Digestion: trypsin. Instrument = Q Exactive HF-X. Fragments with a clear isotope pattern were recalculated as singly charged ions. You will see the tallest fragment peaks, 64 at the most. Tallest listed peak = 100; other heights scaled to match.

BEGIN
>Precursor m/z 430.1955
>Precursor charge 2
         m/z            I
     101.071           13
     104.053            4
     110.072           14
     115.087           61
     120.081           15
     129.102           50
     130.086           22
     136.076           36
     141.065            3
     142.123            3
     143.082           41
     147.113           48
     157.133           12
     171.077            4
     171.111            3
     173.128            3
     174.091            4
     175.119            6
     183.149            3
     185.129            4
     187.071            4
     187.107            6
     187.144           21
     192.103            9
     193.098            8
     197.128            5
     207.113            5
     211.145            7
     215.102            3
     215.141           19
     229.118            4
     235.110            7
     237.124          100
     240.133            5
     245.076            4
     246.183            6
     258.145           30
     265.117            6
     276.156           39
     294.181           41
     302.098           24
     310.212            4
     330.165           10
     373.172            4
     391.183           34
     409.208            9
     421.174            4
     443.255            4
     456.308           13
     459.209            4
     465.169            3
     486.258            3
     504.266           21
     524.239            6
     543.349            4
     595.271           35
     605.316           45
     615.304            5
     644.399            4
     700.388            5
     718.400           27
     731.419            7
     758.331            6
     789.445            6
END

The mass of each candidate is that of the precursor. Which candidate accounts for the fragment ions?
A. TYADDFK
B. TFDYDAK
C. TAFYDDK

A fits best.

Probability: 0.99
Annotation: F immonium 120.081, y_1-H2O 129.102, y_1-NH3 130.086, Y immonium 136.076, y_1 147.113, a_2 237.124, b_2 265.117, y_2 294.181, internal ADD 302.098, y_3 409.208, y_4 524.239, y_5 595.271, y_6 758.331